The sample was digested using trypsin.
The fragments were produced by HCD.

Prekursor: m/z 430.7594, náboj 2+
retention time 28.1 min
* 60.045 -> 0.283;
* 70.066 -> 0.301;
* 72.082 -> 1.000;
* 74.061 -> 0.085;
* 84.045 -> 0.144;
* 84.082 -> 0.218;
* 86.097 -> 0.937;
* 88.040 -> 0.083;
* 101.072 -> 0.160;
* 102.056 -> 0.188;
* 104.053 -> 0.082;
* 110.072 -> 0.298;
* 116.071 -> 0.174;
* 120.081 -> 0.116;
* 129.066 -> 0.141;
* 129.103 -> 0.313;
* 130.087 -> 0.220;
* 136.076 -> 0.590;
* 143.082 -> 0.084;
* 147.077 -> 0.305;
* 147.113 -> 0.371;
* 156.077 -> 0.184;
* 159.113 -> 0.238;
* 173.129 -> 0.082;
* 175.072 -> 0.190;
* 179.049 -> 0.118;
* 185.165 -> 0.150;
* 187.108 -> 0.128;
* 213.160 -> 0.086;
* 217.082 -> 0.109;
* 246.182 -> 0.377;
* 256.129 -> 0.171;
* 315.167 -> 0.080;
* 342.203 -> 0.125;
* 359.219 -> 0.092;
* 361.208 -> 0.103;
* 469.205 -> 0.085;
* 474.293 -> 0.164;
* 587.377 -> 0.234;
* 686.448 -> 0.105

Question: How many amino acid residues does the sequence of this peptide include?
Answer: Residues: 8.

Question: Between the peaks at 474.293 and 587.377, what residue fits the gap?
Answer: Gap of 113.084 observed, consistent with residue mass 113.084 for leucine or isoleucine (L/I).

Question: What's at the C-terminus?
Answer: Residue: lysine (K).

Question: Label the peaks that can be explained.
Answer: 147.113 y1 +K; 246.182 y2 +V; 361.208 y3 +D; 474.293 y4 +L; 587.377 y5 +I; 686.448 y6 +V; 175.072 b2 +SS; 129.103 y1-H2O; 130.087 y1-NH3; 256.129 b3-H2O; 60.045 a1; 147.077 a2; 159.113 internal SV-CO; 185.165 internal VI-CO; 187.108 internal SV; 213.160 internal VI; 342.203 internal ILD; 72.082 immonium V; 84.082 immonium K-NH3; 86.097 immonium L/I; 88.040 immonium D

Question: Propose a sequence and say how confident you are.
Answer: SSVILDVK
Confidence: very strong

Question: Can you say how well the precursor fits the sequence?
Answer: Calculated m/z 430.7580 implies an error of +3.2 ppm.

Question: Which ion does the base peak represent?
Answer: The ion at m/z 72.082 is immonium V, corresponding to the immonium ion of valine.

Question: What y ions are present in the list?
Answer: y1, y2, y3, y4, y5 and y6.